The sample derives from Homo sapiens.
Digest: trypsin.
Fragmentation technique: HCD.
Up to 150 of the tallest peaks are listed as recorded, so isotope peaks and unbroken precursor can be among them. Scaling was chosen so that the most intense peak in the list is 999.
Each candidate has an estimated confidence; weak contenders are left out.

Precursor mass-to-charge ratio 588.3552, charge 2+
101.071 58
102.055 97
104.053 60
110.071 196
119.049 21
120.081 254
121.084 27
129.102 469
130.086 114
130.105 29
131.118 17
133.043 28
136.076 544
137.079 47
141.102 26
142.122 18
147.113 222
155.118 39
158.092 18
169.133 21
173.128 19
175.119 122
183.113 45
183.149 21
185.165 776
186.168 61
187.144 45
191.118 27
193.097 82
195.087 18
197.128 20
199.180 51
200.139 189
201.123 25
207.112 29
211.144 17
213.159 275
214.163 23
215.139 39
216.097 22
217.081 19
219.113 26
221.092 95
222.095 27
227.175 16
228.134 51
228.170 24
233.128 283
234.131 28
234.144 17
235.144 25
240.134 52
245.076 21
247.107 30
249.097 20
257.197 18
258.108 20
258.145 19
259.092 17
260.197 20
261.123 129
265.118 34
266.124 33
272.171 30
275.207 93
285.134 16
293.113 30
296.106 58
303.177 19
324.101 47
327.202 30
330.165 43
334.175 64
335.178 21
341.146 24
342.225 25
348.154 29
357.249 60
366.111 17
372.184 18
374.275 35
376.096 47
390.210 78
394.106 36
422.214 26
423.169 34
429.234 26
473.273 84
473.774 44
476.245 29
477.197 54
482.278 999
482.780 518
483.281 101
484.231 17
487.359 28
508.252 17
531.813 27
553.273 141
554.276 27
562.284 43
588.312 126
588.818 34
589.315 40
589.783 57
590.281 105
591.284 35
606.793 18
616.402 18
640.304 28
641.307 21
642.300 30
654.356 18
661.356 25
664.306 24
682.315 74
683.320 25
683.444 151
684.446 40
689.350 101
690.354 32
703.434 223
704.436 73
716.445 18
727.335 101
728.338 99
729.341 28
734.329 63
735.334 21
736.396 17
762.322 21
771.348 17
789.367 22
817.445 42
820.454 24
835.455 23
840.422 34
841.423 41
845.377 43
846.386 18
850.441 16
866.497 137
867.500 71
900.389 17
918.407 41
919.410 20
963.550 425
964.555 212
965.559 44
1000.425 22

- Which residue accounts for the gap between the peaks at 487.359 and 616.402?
  For a gap of 129.043, the match is glutamate (E), with residue mass 129.043.

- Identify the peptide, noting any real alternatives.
    IVPYSELVKK, firm

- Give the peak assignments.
  102.055 [immonium E]; 129.102 [y_1-H2O]; 130.086 [y_1-NH3]; 130.105 [y_1-H2O isotope]; 136.076 [immonium Y]; 137.079 [immonium Y isotope]; 147.113 [y_1]; 169.133 [int. VP-CO]; 185.165 [a_2]; 186.168 [a_2 isotope]; 197.128 [int. VP]; 213.159 [b_2]; 214.163 [b_2 isotope]; 217.081 [int. SE]; 228.170 [int. VK]; 233.128 [int. PY-CO]; 234.131 [int. PY-CO isotope]; 257.197 [y_2-H2O]; 261.123 [int. PY]; 275.207 [y_2]; 330.165 [int. SEL]; 348.154 [int. PYS]; 357.249 [y_3-NH3]; 374.275 [y_3]; 429.234 [int. SELV]; 473.273 [b_4]; 477.197 [int. PYSE]; 482.278 [y_8++]; 482.780 [y_8++ isotope]; 483.281 [y_8++ 2nd isotope]; 487.359 [y_4]; 531.813 [y_9++]; 590.281 [int. PYSEL]; 591.284 [int. PYSEL isotope]; 616.402 [y_5]; 661.356 [a_6]; 689.350 [b_6]; 690.354 [b_6 isotope]; 703.434 [y_6]; 704.436 [y_6 isotope]; 866.497 [y_7]; 867.500 [y_7 isotope]; 963.550 [y_8]; 964.555 [y_8 isotope]; 965.559 [y_8 2nd isotope]

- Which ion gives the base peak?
  You are looking at y_8++ at m/z 482.278, which corresponds to the last 8 residues (PYSELVKK), charge 2+.

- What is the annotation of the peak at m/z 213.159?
  That peak, m/z 213.159, is b_2: the first 2 residues (IV), charge 1+.